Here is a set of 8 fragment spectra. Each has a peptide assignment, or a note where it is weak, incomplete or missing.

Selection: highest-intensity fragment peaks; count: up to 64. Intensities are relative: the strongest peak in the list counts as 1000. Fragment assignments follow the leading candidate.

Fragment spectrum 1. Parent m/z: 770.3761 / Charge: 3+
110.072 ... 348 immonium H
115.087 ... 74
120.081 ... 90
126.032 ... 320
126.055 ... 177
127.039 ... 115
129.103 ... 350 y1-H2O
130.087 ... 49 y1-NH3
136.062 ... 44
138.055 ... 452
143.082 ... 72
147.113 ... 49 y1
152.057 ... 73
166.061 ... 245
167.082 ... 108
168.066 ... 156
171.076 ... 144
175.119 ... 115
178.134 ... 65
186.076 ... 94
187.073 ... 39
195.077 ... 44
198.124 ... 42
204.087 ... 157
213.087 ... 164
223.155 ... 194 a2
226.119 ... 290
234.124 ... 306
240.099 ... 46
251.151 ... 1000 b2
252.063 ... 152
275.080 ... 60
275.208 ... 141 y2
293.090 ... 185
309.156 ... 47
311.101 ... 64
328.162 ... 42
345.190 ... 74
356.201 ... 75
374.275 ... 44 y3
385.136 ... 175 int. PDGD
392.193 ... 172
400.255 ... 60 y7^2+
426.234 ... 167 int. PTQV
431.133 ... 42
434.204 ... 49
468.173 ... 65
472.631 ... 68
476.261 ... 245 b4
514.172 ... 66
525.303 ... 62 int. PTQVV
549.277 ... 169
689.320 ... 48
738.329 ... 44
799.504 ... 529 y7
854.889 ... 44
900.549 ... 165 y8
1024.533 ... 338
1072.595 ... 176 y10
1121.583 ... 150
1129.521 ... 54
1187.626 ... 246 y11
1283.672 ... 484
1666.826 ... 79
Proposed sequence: LHPQPS(+79.97)PSTPDGDTPTQVVKK (confidence 0.45); or LHPQPSPST(+79.97)PDGDTPTQVVKK (confidence 0.25); or LHPQPSPS(+79.97)TPDGDTPTQVVKK (confidence 0.20)
Localization is not certain.

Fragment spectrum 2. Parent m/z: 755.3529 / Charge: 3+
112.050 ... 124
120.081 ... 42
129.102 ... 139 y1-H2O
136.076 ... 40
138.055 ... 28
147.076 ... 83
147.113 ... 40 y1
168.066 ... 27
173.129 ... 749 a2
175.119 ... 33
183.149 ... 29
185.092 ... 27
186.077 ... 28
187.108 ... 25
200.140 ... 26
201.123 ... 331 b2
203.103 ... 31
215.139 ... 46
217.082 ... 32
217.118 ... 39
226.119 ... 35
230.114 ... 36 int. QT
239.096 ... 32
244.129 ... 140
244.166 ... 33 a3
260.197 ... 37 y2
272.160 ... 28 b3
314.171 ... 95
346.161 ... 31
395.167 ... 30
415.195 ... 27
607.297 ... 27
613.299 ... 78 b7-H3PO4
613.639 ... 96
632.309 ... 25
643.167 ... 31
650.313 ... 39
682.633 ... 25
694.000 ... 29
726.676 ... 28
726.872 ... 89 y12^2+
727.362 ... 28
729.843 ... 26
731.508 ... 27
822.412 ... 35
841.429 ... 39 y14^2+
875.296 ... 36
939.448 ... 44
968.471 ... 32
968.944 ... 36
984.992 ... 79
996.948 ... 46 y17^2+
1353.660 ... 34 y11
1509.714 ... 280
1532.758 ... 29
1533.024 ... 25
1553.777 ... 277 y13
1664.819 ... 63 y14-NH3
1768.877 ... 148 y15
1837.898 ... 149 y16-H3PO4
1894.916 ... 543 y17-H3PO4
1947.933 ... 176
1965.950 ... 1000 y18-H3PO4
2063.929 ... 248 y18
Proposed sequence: SIAGS(+79.97)SQTVNENHEDEILLK (confidence 0.75); or SIAGSS(+79.97)QTVNENHEDEILLK (confidence 0.25)
Localization is not certain.

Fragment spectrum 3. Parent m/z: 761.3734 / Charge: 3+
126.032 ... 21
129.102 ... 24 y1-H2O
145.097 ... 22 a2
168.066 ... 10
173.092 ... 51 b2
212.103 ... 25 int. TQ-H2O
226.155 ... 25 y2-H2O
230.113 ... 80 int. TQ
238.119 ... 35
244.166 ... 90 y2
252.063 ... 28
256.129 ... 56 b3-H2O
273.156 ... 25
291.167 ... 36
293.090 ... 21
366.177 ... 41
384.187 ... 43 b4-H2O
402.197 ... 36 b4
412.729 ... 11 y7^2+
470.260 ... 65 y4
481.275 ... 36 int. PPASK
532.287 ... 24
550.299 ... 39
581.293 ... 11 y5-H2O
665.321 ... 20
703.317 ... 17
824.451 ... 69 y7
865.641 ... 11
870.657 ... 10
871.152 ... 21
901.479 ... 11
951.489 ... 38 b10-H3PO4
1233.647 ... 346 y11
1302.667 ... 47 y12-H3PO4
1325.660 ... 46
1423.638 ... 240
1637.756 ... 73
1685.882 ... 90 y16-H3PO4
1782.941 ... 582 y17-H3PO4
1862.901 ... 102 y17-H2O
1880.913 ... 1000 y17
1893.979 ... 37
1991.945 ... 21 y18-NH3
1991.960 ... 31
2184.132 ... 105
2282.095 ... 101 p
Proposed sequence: ATTQPPASKS(+79.97)PPSQPKEPEPK (confidence 0.80); or ATTQPPAS(+79.97)KSPPSQPKEPEPK (confidence 0.05)
Localization is not certain.

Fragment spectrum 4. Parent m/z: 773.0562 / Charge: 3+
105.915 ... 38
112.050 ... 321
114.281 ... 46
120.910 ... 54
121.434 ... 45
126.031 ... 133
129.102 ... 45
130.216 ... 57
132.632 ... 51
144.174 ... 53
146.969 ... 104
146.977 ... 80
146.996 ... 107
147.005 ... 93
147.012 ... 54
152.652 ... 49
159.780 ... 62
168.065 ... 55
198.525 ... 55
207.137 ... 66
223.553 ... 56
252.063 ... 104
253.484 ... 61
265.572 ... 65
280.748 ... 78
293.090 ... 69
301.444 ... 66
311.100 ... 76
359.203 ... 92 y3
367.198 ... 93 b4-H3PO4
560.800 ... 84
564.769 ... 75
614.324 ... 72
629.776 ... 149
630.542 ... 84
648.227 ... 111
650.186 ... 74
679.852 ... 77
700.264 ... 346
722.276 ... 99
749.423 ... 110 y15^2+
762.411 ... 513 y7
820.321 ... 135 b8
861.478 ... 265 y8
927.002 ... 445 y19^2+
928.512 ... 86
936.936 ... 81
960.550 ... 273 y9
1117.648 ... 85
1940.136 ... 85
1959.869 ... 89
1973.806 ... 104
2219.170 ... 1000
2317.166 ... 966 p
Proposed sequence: S(+79.97)PLSPSGNPVNAGVVVTSSKPSR (confidence 0.55); or SPLS(+79.97)PSGNPVNAGVVVTSSKPSR (confidence 0.35)
Localization is not certain.

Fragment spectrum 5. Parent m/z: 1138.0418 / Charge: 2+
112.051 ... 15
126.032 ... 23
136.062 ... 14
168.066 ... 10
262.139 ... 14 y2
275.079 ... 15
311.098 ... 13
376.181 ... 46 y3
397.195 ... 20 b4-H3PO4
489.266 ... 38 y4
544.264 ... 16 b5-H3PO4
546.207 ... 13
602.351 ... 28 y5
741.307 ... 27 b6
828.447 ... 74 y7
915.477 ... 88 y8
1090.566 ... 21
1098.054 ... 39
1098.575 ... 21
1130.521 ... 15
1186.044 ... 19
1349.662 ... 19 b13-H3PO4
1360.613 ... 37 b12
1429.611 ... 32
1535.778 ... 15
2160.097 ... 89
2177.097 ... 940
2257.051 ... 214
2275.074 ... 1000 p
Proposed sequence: GRNS(+79.97)FVGTAQYVSPELLNDK (confidence 0.90)

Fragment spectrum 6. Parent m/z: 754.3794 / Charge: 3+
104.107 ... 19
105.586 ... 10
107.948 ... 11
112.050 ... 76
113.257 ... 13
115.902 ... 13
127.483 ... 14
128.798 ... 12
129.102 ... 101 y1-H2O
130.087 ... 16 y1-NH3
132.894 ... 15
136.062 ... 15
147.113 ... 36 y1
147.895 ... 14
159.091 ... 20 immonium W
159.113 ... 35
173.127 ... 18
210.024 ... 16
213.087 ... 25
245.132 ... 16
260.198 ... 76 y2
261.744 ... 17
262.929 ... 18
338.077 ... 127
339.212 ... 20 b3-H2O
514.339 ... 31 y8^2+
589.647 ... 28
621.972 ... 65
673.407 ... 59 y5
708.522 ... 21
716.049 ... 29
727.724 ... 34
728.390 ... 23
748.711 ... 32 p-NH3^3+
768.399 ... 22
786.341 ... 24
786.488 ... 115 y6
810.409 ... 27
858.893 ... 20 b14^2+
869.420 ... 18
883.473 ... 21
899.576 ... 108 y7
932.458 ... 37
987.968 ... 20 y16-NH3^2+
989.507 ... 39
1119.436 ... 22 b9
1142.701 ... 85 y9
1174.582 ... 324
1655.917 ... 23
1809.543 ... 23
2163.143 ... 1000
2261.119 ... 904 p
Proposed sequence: RLSY(+79.97)SSETDDKLLQWVIK (confidence 0.45); or RLS(+79.97)YSSETDDKLLQWVIK (confidence 0.20); or RLSYS(+79.97)SETDDKLLQWVIK (confidence 0.10); or RLSYSS(+79.97)ETDDKLLQWVIK (confidence 0.10)
Localization is not certain.

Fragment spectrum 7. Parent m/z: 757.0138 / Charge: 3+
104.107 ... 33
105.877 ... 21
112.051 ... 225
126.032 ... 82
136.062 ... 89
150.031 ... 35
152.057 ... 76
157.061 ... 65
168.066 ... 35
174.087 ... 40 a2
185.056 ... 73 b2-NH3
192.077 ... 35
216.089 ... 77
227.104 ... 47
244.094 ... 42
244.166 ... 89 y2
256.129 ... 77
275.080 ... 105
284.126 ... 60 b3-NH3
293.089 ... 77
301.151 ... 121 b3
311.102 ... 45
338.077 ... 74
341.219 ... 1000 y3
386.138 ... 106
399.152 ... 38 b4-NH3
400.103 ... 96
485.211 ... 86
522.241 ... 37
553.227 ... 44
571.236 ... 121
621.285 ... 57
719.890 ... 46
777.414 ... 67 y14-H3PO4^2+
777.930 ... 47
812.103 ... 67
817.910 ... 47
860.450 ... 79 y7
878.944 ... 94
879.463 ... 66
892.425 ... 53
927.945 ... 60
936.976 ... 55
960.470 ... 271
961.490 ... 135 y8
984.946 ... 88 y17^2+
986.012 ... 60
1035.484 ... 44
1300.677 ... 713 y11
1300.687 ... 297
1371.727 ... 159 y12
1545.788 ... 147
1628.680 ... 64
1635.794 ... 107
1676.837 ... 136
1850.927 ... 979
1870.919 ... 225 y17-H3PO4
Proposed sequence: SNVDSDS(+79.97)LAPEITFEKDPPK (confidence 0.80); or SNVDS(+79.97)DSLAPEITFEKDPPK (confidence 0.05)
Localization is not certain.

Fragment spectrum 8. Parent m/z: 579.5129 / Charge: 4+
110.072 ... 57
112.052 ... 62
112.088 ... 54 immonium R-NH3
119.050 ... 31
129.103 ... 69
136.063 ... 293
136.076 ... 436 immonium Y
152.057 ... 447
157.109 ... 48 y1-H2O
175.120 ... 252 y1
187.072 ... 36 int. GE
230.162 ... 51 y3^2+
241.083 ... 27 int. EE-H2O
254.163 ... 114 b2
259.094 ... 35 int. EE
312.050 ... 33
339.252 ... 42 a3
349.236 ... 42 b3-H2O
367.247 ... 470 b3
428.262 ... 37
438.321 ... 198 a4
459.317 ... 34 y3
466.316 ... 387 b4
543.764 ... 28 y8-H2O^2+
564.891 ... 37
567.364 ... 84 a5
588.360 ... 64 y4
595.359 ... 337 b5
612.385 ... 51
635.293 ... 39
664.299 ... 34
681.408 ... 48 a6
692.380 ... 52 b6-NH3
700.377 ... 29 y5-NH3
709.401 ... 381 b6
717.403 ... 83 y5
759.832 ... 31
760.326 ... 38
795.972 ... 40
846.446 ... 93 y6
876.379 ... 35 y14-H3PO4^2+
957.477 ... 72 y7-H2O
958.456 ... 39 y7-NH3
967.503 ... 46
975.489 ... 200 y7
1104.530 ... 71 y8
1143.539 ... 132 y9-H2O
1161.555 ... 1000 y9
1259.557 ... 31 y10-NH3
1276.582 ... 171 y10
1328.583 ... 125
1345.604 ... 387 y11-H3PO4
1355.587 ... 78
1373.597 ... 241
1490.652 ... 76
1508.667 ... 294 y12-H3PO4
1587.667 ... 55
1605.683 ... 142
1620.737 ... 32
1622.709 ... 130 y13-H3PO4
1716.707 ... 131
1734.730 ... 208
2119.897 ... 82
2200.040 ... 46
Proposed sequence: RPLVENYS(+79.97)DGEEEEEKRR (confidence 0.99)

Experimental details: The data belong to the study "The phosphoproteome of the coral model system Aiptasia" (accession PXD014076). Organism(s): Exaiptasia diaphana. Enzyme: trypsin. The peak lists were processed by MaxQuant, which moves fragments of known charge to their 1+ m/z.